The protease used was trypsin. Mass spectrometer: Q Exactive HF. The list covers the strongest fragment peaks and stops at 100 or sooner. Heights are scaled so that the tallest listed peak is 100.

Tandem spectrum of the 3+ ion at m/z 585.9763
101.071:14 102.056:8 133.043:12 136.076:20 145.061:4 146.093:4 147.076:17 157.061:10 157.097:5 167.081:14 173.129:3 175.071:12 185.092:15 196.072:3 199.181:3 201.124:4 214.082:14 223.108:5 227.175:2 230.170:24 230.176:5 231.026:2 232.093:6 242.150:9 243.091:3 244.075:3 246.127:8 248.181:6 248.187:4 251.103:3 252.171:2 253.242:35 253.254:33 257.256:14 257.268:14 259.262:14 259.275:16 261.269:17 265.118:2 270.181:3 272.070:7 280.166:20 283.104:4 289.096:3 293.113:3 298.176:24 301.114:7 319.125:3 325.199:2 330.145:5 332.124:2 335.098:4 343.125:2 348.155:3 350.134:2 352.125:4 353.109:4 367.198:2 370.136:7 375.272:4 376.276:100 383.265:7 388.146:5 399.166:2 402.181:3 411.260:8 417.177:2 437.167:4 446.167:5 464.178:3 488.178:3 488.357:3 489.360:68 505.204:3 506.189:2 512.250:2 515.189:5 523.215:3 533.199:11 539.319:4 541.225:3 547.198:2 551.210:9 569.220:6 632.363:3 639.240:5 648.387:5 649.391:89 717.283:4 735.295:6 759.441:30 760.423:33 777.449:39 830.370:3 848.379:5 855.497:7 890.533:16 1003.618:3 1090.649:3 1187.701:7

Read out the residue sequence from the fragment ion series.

Precursor neutral mass is 1754.907 Da (m/z 585.9763, charge state 3+).

y series, read from the C-terminus, starting from water plus a proton (19.018):
y1 376.276: +357.258 = K(+229.16)
y2 489.360: +113.084 = L/I
y3 649.391: +160.031 = C(+57.02)
y4 777.449: +128.058 = Q
y5 890.533: +113.084 = L/I
y6 1003.618: +113.085 = L/I
y7 1090.649: +87.031 = S
y8 1187.701: +97.052 = P
The gap from the last y ion to the whole peptide (MH+) is 568.21, which corresponds to residues not identified by this step

The b series goes from the N-terminus, and its starting value is a proton (1.007):
b2 175.071: +174.064 = maybe S + S
b3 232.093: +57.022 = G
b4 319.125: +87.032 = S
b6 569.220: +250.095 = possibly S + Y (order not shown)

What the steps support is {174.064}GS{250.095}PSLLQC[Carbamidomethyl]LK[TMT6plex]; they leave the rest open. Read L as L or I.

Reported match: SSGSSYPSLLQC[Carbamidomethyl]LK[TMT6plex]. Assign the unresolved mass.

SS weighs 174.064, for the gap of 174.064.
SY weighs 250.095, for the gap of 250.095.
Its calculated mass is 1754.908 Da, and the precursor gives 1754.907.

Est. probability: 99%
Fragment assignments: 376.28 y1 | 489.36 y2 | 649.39 y3 | 325.20 y3 2+ | 777.45 y4 | 890.53 y5 | 1003.62 y6 | 1090.65 y7 | 1187.70 y8 | 175.07 b2 | 232.09 b3 | 319.13 b4 | 569.22 b6 | 632.36 y3-NH3 | 759.44 y4-H2O | 760.42 y4-NH3 | 157.06 b2-H2O | 214.08 b3-H2O | 301.11 b4-H2O | 388.15 b5-H2O | 551.21 b6-H2O | 735.30 b8-H2O | 848.38 b9-H2O | 147.08 a2 | 541.23 a6 | 145.06 int SG | 157.10 int PS-CO | 167.08 int PS-H2O | 173.13 int SL-CO | 185.09 int PS | 199.18 int LL-CO | 201.12 int SL | 223.11 int SY-CO | 227.18 int LL | 242.15 int LQ | 251.10 int SY | 280.17 int PSL-H2O | 289.10 int QC[Carbamidomethyl] | 298.18 int PSL | 330.15 int SYP-H2O | 348.16 int SYP | 402.18 int LQC[Carbamidomethyl] | 411.26 int PSLL | 539.32 int PSLLQ | 101.07 imm(Q) | 133.04 imm(C(cam)) | 136.08 imm(Y) | 230.17 whole tag